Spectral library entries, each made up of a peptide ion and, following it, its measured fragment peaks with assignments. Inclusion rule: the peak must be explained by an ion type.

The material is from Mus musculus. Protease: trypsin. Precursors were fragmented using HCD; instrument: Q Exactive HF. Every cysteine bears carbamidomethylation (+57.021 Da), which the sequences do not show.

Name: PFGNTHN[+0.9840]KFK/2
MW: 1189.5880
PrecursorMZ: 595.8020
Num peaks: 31
84.081 25 K-NH3 immonium
110.072 40 H immonium
120.081 13 F immonium
129.102 56 y1-H2O
130.086 16 y1-NH3
147.112 33 y1
217.133 100 a2
245.128 24 b2
276.168 5 y2-H2O
294.182 25 y2
302.149 13 b3
416.191 5 b4
422.272 12 y3
449.217 6 b8 2+
473.741 7 y8 2+
499.234 5 b5-H2O
513.744 4 b9-H2O 2+
522.748 6 b9 2+
537.302 8 y4
538.269 7 y9-H2O 2+
547.276 24 y9 2+
586.795 16 prec-H2O 2+
674.368 11 y5
769.326 12 b7
775.411 9 y6
897.414 6 b8
928.461 9 y8-H2O
929.441 10 y8-NH3
946.474 55 y8
1026.476 5 b9-H2O
1093.543 27 y9
P(correct): 99%